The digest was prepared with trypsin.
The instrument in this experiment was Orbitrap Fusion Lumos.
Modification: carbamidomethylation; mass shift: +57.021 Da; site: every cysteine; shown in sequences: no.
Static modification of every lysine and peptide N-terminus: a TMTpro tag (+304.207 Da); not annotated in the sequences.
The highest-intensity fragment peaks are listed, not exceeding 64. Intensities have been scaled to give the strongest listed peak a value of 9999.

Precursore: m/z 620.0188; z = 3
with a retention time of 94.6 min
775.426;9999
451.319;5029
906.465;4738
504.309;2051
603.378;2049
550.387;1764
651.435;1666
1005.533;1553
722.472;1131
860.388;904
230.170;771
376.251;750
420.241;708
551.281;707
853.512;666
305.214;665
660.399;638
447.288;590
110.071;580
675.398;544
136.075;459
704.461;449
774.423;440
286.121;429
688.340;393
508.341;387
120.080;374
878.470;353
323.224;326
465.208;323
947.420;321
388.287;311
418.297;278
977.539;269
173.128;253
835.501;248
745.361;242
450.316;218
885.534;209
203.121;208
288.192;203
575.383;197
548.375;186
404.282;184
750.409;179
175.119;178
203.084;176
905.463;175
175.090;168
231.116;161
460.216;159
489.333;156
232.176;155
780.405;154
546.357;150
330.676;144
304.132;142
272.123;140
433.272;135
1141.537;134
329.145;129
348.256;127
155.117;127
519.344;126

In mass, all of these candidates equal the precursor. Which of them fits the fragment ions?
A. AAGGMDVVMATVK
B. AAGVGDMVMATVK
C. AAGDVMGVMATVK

B, peptide AAGVGDMVMATVK. Matching b and y ions: 10 for A, 13 for B and 10 for C.

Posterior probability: 0.99
What each peak is:
175.090: internal MA-CO
203.084: internal MA
203.121: internal MV-CO
231.116: internal MV
272.123: internal VGD
286.121: internal MAT-H2O
304.132: internal MAT
305.214: intact tag
329.145: internal GVGD
348.256: a1
376.251: b1
447.288: b2
451.319: y1
504.309: b3
550.387: y2
575.383: a4
603.378: b4
651.435: y3
660.399: b5
704.461: y4-H2O
722.472: y4
775.426: b6
835.501: y5-H2O
853.512: y5
878.470: a7
906.465: b7
977.539: a8
1005.533: b8